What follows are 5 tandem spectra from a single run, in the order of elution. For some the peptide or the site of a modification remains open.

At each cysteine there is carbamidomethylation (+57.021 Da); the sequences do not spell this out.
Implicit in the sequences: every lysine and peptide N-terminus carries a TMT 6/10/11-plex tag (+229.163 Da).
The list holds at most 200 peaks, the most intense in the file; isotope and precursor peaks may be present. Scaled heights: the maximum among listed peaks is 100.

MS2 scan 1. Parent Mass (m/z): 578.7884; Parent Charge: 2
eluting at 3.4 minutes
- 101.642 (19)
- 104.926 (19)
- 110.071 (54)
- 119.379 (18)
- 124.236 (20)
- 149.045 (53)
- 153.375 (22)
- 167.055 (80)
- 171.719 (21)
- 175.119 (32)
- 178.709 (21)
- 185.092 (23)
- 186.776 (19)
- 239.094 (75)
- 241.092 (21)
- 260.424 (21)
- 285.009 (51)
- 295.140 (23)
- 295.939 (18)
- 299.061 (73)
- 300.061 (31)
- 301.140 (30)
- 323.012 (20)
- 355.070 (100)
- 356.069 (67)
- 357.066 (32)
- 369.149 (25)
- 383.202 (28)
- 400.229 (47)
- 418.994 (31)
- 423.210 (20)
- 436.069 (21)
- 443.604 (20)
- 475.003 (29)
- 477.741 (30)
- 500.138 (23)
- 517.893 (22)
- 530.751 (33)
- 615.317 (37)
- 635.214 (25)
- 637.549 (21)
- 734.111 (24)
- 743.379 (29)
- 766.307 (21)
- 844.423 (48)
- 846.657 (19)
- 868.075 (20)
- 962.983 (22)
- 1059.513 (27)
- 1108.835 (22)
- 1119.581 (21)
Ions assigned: no assignments
Top candidate: not identified

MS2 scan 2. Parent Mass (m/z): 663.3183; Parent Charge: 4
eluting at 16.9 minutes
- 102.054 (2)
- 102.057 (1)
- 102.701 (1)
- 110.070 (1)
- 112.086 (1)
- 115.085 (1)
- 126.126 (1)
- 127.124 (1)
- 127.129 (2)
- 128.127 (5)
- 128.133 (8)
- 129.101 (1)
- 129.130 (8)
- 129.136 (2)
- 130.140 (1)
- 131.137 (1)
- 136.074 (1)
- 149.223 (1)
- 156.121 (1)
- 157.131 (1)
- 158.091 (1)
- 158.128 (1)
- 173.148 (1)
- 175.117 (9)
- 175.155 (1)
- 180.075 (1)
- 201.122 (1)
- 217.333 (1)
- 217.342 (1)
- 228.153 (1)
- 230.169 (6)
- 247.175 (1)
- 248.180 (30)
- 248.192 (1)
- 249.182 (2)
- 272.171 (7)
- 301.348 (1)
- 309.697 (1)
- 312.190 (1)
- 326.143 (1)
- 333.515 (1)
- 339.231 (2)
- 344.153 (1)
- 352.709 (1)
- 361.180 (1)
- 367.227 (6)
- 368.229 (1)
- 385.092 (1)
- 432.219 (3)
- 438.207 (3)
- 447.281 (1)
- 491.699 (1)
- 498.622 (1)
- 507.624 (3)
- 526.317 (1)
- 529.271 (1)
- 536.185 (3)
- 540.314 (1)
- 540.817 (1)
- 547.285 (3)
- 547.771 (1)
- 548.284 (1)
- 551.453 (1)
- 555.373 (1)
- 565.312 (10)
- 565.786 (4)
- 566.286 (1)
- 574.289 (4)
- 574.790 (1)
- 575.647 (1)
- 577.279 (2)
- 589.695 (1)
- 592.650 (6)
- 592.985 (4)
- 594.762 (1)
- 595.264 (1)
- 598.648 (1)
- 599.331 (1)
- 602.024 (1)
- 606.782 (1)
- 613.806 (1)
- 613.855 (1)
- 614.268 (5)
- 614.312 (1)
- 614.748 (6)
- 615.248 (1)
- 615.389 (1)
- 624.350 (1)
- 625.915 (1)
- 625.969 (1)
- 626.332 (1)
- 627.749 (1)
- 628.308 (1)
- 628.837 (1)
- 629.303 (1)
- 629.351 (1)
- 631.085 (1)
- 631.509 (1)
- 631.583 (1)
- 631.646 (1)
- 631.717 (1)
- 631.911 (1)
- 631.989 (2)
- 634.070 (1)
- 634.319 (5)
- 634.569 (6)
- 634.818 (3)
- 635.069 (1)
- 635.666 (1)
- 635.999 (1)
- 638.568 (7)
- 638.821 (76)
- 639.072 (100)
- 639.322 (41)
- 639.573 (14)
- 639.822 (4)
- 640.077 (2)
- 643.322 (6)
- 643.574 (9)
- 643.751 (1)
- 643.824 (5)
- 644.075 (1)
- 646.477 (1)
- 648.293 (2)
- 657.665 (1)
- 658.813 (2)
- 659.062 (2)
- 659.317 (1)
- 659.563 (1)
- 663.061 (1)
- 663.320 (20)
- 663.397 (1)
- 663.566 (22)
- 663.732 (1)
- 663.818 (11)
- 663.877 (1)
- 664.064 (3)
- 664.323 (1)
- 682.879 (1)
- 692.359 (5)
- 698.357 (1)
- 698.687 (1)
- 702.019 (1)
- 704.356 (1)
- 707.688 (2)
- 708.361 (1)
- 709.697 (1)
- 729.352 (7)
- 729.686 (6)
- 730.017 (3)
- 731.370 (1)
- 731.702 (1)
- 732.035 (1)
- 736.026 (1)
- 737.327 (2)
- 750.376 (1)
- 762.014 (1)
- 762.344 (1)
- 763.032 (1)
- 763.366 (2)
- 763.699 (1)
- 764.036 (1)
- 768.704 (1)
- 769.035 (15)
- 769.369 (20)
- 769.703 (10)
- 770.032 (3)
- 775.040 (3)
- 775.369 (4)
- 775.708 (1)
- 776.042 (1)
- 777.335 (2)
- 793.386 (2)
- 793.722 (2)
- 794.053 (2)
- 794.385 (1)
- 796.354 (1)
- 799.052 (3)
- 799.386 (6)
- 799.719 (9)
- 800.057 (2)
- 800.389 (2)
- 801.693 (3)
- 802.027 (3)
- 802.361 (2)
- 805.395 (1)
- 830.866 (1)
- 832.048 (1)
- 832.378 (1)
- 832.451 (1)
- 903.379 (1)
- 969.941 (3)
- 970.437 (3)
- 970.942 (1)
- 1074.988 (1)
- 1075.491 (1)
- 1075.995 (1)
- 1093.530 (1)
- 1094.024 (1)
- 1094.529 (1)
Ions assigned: no assignments
Top candidate: no reliable match

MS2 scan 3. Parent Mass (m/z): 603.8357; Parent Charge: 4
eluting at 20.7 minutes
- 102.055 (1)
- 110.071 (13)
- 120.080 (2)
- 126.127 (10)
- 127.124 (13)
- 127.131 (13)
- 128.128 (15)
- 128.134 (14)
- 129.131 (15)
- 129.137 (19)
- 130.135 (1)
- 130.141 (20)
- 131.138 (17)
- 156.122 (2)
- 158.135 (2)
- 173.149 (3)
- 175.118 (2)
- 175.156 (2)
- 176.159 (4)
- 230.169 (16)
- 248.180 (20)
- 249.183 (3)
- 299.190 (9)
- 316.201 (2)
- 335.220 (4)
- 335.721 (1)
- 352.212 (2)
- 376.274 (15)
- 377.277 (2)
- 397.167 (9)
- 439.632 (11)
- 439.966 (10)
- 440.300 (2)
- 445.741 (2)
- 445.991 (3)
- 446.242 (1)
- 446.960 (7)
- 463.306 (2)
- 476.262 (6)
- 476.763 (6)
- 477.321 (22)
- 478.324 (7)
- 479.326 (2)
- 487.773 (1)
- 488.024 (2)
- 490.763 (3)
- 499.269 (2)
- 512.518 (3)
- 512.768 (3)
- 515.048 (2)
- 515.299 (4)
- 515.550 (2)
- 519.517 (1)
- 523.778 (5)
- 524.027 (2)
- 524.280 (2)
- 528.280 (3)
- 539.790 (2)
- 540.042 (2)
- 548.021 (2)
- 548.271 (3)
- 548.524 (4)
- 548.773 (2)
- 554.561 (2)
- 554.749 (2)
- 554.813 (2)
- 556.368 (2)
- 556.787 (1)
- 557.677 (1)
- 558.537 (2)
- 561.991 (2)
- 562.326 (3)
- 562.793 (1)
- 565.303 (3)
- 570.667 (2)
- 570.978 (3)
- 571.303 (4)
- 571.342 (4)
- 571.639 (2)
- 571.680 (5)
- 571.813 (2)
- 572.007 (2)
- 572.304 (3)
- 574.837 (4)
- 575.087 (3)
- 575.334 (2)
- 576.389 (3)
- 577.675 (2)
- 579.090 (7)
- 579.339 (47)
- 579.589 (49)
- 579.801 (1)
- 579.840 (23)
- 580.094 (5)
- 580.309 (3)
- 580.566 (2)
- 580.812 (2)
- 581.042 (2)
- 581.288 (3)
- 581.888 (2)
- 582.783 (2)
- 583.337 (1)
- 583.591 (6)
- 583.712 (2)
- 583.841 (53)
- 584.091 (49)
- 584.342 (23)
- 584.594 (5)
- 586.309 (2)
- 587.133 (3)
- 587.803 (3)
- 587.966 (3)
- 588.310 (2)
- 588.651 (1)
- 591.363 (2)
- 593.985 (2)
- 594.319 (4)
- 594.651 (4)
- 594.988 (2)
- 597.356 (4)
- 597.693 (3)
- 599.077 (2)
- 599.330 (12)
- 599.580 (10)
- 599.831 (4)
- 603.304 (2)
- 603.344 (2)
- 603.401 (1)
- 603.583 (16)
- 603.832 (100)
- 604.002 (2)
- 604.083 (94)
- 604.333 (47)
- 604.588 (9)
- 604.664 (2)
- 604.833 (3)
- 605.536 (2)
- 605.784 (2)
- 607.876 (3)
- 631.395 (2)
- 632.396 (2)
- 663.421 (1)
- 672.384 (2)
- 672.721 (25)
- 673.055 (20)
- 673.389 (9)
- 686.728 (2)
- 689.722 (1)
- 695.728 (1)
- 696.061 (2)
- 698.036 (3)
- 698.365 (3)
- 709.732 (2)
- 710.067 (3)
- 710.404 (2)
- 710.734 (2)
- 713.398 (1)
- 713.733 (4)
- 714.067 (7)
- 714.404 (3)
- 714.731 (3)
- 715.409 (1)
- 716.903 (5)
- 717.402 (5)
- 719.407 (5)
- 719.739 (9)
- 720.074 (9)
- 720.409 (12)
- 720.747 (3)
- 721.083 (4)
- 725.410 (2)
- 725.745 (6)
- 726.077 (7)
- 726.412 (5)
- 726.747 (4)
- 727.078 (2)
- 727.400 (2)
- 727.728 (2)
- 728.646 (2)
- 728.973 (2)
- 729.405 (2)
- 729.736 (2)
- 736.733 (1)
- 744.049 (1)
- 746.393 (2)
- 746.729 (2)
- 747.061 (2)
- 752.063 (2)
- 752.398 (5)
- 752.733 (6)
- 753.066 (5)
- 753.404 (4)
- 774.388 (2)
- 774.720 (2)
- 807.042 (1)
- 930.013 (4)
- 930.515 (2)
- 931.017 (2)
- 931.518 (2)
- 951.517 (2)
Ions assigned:
376.274	y1 +K
463.306	y2 +S
591.363	y3 +Q
716.903	y8++
597.356	y9+++ +K
672.721	y11+++ +PE
397.167	b1 +S[Phospho]
490.763	b4++ +PEK
579.339	parent-H3PO4++++
599.330	parent-H2O++++
599.580	parent-NH3++++
603.832	parent++++
713.398	int. PKEE
102.055	imm E
230.169	intact tag
126.127	reporter
127.124	reporter
127.131	reporter
128.128	reporter
128.134	reporter
129.131	reporter
129.137	reporter
130.135	reporter
130.141	reporter
131.138	reporter
377.277	y1 iso1
579.589	parent-H3PO4++++ iso1
579.840	parent-H3PO4++++ iso2
580.094	parent-H3PO4++++ iso3
597.693	y9+++ iso1
599.831	parent-NH3++++ iso1
604.083	parent++++ iso1
604.333	parent++++ iso2
604.588	parent++++ iso3
673.055	y11+++ iso1
673.389	y11+++ iso2
717.402	y8++ iso1
Top candidate: S[Phospho]PEKPKEEEQSK (uncertain)

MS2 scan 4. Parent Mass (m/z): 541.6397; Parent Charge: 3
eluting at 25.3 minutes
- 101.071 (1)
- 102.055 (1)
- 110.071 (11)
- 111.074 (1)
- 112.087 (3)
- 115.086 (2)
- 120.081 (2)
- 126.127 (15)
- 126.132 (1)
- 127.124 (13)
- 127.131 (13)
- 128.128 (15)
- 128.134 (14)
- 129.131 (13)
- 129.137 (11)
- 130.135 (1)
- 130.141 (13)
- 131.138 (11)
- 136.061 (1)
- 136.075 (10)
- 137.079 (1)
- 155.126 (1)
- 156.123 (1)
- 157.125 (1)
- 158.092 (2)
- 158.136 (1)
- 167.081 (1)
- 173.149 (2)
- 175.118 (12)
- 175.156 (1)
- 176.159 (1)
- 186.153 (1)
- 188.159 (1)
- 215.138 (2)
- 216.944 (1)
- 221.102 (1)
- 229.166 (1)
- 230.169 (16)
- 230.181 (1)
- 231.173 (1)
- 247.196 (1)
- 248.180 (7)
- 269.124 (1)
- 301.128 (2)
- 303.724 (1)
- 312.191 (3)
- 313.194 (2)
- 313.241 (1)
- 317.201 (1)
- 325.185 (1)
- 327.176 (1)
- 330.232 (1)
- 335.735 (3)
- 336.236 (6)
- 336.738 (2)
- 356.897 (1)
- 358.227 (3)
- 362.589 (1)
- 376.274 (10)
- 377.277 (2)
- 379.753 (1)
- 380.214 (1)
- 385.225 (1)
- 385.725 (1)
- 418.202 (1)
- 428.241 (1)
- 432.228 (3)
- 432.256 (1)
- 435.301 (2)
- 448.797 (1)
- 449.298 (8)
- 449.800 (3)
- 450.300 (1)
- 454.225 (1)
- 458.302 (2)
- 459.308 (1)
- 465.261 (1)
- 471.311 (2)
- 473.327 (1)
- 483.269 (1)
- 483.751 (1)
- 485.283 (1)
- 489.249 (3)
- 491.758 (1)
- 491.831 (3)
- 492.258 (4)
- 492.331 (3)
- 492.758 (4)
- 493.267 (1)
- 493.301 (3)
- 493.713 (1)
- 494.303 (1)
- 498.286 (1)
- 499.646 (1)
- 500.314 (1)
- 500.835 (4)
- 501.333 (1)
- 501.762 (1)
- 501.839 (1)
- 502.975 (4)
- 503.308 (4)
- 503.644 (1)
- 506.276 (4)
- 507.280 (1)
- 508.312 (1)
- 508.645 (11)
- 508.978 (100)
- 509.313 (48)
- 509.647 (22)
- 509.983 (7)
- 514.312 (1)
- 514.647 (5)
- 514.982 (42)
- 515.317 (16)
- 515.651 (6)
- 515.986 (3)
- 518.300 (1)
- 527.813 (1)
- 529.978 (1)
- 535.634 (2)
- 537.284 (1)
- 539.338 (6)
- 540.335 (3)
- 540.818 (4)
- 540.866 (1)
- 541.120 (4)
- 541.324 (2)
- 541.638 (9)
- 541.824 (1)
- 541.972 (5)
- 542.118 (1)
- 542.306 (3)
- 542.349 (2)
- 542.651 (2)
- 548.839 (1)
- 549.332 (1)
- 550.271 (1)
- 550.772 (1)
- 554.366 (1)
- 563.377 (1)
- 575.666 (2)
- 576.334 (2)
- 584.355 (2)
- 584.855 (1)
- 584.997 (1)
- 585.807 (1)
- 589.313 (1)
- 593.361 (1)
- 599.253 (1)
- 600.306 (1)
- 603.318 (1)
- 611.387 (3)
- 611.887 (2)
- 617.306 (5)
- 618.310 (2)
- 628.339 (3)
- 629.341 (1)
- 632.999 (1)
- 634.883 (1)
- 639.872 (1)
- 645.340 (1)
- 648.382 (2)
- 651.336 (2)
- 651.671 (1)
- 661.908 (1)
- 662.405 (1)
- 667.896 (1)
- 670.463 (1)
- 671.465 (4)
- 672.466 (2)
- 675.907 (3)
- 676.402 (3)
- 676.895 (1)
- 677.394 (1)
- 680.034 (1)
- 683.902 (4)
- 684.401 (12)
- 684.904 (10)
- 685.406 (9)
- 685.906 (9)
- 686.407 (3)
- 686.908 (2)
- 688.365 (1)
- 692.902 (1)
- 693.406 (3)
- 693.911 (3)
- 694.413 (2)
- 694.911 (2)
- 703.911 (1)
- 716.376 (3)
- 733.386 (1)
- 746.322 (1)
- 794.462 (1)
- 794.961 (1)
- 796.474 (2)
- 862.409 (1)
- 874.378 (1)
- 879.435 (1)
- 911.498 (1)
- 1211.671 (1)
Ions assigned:
175.118	y1 +R
418.202	y3 +NE
628.339	y5 +PL
493.301	y6++ +K
358.227	b1 +Q
471.311	b2 +L
498.286	b4++ +S[Phospho]K
158.092	y1-NH3
527.813	y7-H3PO4++
584.355	y8-H3PO4++
449.298	b4-H3PO4++
554.366	b6-H3PO4++
611.387	b7-H3PO4++
675.907	b8-H3PO4++
716.376	b8-NH3++
330.232	a1
508.978	parent-H3PO4+++
535.634	parent-H2O+++
541.638	parent+++
325.185	int. PLN
454.225	int. PLNE
101.071	imm Q
102.055	imm E
112.087	imm R-NH3
230.169	intact tag
126.127	reporter
126.132	reporter
127.124	reporter
127.131	reporter
128.128	reporter
128.134	reporter
129.131	reporter
129.137	reporter
130.135	reporter
130.141	reporter
131.138	reporter
231.173	intact tag iso1
449.800	b4-H3PO4++ iso1
450.300	b4-H3PO4++ iso2
509.313	parent-H3PO4+++ iso1
509.647	parent-H3PO4+++ iso2
509.983	parent-H3PO4+++ iso3
541.972	parent+++ iso1
542.306	parent+++ iso2
584.855	y8-H3PO4++ iso1
611.887	b7-H3PO4++ iso1
629.341	y5 iso1
Top candidate: QLS[Phospho]KPLNER (probable)

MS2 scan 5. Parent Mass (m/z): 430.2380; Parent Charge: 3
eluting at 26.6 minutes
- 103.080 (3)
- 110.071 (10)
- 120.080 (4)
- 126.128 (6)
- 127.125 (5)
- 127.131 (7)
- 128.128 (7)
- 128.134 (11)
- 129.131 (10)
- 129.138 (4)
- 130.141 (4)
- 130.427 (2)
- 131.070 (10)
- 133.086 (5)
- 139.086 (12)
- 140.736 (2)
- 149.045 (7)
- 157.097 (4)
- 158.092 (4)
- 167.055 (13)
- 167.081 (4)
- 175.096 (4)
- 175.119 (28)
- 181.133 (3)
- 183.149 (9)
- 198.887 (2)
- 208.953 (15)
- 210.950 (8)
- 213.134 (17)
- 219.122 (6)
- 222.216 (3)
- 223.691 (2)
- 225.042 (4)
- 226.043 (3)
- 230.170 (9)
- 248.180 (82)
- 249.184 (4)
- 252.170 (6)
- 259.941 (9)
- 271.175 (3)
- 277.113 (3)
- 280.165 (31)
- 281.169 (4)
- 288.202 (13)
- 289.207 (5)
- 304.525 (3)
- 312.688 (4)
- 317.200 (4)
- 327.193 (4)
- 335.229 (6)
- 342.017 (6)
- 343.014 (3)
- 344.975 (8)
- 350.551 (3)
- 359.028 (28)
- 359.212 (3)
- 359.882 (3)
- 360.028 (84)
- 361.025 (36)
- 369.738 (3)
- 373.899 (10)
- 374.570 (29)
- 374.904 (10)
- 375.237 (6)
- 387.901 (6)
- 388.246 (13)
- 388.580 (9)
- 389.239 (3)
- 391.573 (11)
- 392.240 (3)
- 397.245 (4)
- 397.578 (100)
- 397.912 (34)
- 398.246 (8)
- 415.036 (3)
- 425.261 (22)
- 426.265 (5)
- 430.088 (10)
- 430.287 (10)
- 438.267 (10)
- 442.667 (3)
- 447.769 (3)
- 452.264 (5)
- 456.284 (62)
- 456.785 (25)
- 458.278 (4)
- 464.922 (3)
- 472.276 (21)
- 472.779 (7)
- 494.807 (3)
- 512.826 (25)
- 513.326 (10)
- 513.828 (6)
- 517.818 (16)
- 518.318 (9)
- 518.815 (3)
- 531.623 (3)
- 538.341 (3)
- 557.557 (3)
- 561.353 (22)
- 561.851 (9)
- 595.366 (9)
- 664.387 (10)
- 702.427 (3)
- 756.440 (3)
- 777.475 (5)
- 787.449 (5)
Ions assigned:
175.119	y1 +R
288.202	y2 +I
425.261	y3 +H
213.134	y3++
538.341	y4 +L
595.366	y5 +G
317.200	b1 +S
158.092	y1-NH3
271.175	y2-NH3
664.387	y6-H3PO4
777.475	y7-H3PO4
389.239	y7-H3PO4++
452.264	b7-H3PO4++
397.578	parent-H3PO4+++
110.071	imm H
230.170	intact tag
126.128	reporter
127.125	reporter
127.131	reporter
128.128	reporter
128.134	reporter
129.131	reporter
129.138	reporter
130.141	reporter
289.207	y2 iso1
397.912	parent-H3PO4+++ iso1
398.246	parent-H3PO4+++ iso2
426.265	y3 iso1
Top candidate: SPLS[Phospho]GLHIR (secure)

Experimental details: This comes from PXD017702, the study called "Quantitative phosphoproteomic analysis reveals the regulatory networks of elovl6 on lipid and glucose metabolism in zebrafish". This sample is of Danio rerio origin. Liver lysis in 8 M urea, trypsin digestion, TMT labelling and pooling, high-pH reverse-phase fractionation into 6 fractions, IMAC phosphopeptide enrichment; nanoLC (EASY-nLC 1000) Q Exactive Plus DDA, HCD. Experimental condition: material: liver; extract: IMAC phosphopeptide enrichment; tmt mix: wild type and elovl6 knockout livers. Enzyme: trypsin. Instrument used: Q Exactive Plus. Fragmentation used: HCD.